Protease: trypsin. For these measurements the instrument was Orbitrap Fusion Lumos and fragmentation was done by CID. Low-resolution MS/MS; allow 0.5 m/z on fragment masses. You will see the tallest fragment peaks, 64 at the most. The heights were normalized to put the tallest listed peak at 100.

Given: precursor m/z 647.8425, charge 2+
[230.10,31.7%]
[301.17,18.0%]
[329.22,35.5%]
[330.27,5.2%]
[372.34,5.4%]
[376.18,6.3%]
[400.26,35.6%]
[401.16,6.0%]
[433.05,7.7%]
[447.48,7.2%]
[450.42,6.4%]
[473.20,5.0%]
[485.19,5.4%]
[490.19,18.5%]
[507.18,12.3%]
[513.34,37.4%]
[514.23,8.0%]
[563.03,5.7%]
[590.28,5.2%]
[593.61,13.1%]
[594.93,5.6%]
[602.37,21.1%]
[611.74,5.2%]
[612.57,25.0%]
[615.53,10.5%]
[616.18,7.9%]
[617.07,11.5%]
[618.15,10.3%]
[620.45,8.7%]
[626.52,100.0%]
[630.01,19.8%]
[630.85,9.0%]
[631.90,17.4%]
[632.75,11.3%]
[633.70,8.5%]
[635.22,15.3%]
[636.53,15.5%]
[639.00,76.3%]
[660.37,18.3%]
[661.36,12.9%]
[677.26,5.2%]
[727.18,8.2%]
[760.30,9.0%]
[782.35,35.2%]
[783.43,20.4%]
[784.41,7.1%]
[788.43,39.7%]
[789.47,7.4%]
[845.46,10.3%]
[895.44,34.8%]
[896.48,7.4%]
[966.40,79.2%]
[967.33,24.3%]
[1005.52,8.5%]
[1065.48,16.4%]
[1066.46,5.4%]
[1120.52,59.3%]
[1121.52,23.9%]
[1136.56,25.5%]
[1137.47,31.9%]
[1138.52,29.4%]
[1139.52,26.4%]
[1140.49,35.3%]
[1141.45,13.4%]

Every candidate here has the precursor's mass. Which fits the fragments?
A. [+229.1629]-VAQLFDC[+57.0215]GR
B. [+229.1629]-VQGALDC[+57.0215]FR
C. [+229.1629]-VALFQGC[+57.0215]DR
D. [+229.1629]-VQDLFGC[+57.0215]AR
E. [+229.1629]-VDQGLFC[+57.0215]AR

[+229.1629]-VALFQGC[+57.0215]DR, option C. b and y ions that find a matching peak: 7 for A, 4 for B, 14 for C, 3 for D and 3 for E.

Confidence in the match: 0.99
Assignments: 966.40 [y8]; 639.00 [prec-H2O²⁺]; 1120.52 [b8]; 788.43 [b5]; 513.34 [b3]; 400.26 [b2]; 329.22 [b1]; 782.35 [y6]; 895.44 [y7]; 967.33 [y8 13C]; 1121.52 [b8 13C]; 783.43 [y6 13C]; 490.19 [y4-NH3]; 660.37 [b4]; 301.17 [a1]; 635.22 [y5]; 507.18 [y4]; 845.46 [b6]; 1005.52 [b7]; 514.23 [b3 13C]; 433.05 [y3-NH3]; 896.48 [y7 13C]; 789.47 [b5 13C]; 401.16 [b2 13C]; 372.34 [a2]